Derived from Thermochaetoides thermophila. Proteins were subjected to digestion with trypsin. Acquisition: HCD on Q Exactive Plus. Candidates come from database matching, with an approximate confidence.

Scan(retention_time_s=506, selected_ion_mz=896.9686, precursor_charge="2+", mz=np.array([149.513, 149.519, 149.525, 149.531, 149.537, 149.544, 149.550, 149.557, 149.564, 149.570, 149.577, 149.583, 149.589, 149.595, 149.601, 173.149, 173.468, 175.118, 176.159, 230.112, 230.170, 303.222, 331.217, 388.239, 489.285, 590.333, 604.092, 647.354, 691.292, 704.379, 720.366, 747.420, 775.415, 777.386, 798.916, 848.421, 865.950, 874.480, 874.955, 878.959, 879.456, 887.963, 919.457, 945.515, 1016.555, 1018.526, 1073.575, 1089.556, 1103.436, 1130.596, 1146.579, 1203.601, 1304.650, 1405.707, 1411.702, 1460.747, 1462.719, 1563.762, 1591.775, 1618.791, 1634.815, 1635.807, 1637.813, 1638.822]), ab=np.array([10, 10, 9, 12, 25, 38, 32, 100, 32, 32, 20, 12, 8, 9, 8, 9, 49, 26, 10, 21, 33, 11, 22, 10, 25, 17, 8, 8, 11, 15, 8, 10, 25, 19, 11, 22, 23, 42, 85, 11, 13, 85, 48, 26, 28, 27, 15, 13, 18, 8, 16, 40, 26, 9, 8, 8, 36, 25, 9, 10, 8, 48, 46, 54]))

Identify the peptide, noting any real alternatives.
1. (+229.16)-TGTTGGAVAAGGTGTAGTR	99%

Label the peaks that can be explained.
175.118 = y1, 720.366 = y8, 777.386 = y9, 848.421 = y10, 919.457 = y11, 1018.526 = y12, 1089.556 = y13, 1146.579 = y14, 1203.601 = y15, 1304.650 = y16, 1405.707 = y17, 1462.719 = y18, 331.217 = b1, 388.239 = b2, 489.285 = b3, 590.333 = b4, 647.354 = b5, 704.379 = b6, 775.415 = b7, 874.480 = b8, 945.515 = b9, 1016.555 = b10, 1073.575 = b11, 1130.596 = b12, 1460.747 = b16, 303.222 = a1, 747.420 = a7, 887.963 = p-H2O^2+, 230.112 = internal GTA, 230.170 = cleaved tag

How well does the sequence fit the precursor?
Error -2.9 ppm vs. calculated m/z 896.9712.

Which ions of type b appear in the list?
b1, b2, b3, b4, b5, b6, b7, b8, b9, b10, b11, b12 and b16.

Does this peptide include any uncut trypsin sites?
Zero missed sites.

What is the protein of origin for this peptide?
Autophagy-related protein 29 (CTHT_0012420, G0S157, Chaetomium thermophilum), residues 423 to 441.